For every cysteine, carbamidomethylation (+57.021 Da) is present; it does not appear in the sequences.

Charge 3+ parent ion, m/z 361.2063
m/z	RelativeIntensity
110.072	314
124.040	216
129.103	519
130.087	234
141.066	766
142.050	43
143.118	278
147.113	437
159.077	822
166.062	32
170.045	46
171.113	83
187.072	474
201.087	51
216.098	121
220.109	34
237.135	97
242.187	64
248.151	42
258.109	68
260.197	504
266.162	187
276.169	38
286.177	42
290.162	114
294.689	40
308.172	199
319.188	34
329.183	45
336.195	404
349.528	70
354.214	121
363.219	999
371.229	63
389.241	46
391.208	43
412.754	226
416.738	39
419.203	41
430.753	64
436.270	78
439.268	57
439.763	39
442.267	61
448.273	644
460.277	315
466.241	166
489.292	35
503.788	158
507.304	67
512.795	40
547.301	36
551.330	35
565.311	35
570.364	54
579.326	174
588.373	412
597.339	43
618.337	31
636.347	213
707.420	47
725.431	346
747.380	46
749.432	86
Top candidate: GEAVHKAELK
Confidence: 99%
Mods: none | Elemental formula: C47H80N14O15 | Precursor mass error: +4.0 ppm | From protein: Serpin A12 (SERPINA12, Q8IW75) | Taxon: Homo sapiens | Neutral mass: 1080.597 Da
Peak annotations: y1 at 147.11; y2 at 260.20; y3 at 389.24; y4 at 460.28; y5 at 588.37; y5^2 at 294.69; y6 at 725.43; y6^2 at 363.22; y7^2 at 412.75; y8^2 at 448.27; y9^2 at 512.80; b2 at 187.07; b3 at 258.11; y1-18 at 129.10; y1-17 at 130.09; y2-18 at 242.19; y3-18 at 371.23; y4-18 at 442.27; y5-18 at 570.36; y5-17^2 at 286.18; y6-18 at 707.42; y6-18^2 at 354.21; y8-18^2 at 439.27; y8-17^2 at 439.76; y9-18^2 at 503.79; a2 at 159.08; internal-AV-28 at 143.12; internal-AV at 171.11; internal-EA at 201.09; internal-VH at 237.14; internal-HK at 266.16; internal-AVH at 308.17; internal-KAE at 329.18; internal-AVHK at 436.27; internal-HKAE at 466.24; imm H at 110.07

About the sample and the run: Species: Homo sapiens. Method used for fragmentation: HCD.